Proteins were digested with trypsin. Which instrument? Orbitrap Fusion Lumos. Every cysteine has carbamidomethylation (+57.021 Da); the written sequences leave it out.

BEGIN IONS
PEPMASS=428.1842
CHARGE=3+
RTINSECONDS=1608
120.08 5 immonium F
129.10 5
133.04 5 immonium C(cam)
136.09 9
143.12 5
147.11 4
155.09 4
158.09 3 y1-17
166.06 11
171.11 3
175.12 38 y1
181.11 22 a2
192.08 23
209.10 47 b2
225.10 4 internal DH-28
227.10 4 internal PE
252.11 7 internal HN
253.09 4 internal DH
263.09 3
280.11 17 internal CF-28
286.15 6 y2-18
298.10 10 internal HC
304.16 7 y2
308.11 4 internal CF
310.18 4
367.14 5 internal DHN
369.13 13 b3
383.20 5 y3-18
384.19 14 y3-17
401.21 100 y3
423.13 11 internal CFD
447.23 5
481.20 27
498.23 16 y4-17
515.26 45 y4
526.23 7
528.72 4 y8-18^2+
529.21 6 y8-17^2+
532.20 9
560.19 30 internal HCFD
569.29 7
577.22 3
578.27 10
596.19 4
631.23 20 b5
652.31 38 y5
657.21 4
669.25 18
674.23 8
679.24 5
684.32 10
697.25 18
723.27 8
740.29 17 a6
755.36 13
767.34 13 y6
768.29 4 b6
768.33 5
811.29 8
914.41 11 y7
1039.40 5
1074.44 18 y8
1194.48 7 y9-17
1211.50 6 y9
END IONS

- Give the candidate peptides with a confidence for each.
  AHCFDHNPER, 99%